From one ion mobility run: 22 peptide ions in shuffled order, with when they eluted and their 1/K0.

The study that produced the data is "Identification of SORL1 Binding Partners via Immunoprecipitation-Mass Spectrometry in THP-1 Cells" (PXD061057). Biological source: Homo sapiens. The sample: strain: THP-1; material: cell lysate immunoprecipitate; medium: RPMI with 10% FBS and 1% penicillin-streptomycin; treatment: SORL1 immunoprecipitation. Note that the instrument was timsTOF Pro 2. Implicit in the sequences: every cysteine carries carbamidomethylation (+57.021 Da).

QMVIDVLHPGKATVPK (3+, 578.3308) RT 22.3 min; 1/K0 = 0.907
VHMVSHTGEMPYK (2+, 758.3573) RT 10.8 min; 1/K0 = 1.024
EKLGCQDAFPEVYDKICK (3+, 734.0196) RT 22.8 min; 1/K0 = 0.962
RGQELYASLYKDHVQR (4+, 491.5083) RT 14.7 min; 1/K0 = 0.794
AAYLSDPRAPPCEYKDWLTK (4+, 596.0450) RT 24.5 min; 1/K0 = 0.882
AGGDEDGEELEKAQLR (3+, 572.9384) RT 13.3 min; 1/K0 = 0.842
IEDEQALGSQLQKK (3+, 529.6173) RT 13.5 min; 1/K0 = 0.851
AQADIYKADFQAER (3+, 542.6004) RT 15.7 min; 1/K0 = 0.827
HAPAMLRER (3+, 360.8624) RT 6.9 min; 1/K0 = 0.712
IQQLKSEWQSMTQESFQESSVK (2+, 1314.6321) RT 25.5 min; 1/K0 = 1.321
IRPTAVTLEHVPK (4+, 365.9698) RT 14.8 min; 1/K0 = 0.735
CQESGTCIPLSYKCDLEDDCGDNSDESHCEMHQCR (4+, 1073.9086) RT 19.1 min; 1/K0 = 1.031
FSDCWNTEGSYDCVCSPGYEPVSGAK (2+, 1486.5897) RT 25.4 min; 1/K0 = 1.352
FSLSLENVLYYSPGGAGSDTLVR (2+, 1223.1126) RT 41.1 min; 1/K0 = 1.303
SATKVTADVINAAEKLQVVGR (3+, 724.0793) RT 28.3 min; 1/K0 = 0.959
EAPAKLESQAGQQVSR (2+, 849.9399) RT 10.3 min; 1/K0 = 1.040
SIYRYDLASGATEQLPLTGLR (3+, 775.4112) RT 31.0 min; 1/K0 = 0.899
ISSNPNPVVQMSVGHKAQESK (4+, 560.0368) RT 14.3 min; 1/K0 = 0.823
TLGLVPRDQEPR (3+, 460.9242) RT 14.4 min; 1/K0 = 0.772
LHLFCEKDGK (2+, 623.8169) RT 11.9 min; 1/K0 = 0.948
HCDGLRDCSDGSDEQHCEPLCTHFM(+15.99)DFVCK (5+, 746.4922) RT 21.6 min; 1/K0 = 0.952
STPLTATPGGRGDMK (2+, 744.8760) RT 11.0 min; 1/K0 = 1.007